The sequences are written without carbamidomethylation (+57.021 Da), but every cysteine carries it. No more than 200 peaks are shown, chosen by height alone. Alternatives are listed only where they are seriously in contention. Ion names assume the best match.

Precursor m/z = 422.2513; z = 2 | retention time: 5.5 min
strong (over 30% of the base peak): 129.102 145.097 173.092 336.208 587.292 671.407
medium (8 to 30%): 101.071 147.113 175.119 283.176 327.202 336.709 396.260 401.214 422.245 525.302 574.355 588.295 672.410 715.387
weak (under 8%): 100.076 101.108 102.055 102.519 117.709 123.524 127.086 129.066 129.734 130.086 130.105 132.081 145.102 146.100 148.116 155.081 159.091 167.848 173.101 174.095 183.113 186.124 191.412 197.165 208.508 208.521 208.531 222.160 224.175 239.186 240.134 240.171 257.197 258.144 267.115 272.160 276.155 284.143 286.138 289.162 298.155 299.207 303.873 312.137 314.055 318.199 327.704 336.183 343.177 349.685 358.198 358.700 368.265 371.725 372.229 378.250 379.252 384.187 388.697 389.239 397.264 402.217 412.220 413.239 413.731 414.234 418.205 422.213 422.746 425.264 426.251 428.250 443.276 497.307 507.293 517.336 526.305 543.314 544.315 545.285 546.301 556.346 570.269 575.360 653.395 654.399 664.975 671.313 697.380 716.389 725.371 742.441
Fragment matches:
y6++ 336.208
a2 145.097
y6 671.407
y1-H2O 129.102
b2 173.092
y6++ isotope 336.709
y6 isotope 672.410
y5 574.355
int PGKIE 525.302
y6-H2O++ 327.202
int PGKI 396.260
int PGK 283.176
y1 147.113
y3 389.239
y1-NH3 130.086
y5 isotope 575.360
y6-H2O 653.395
y4 517.336
y6-H2O++ isotope 327.704
y2 276.155
y7++ 371.725
int GK 186.124
y5-H2O 556.346
int PGKIE isotope 526.305
a2 isotope 146.100
b2-H2O 155.081
y2-H2O 258.144
int PGKI isotope 397.264
y7++ isotope 372.229
imm K 101.108
y1-H2O isotope 130.105
b2 isotope 174.095
int GKIE 428.250
y7 742.441
int GKI 299.207
imm E 102.055
y6-H2O isotope 654.399
y1 isotope 148.116
Top candidate: TAPGKIEK
Confidence: 0.99
Competing matches: none
Monoisotopic mass: 842.4862 Da
Backbone bonds with an ion: 7 of 7
Source protein: PALM2-AKAP2 fusion protein (PALM2AKAP2, Q9Y2D5)
Species: Homo sapiens

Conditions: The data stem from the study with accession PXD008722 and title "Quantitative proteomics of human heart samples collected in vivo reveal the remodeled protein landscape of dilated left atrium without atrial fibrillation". The sample was taken from Homo sapiens. Sample conditions: material: right atrium biopsy; clinical group: mitral valve regurgitation; fraction: 7. Protein digestion was performed with trypsin. MS/MS on Q Exactive, fragmentation by HCD.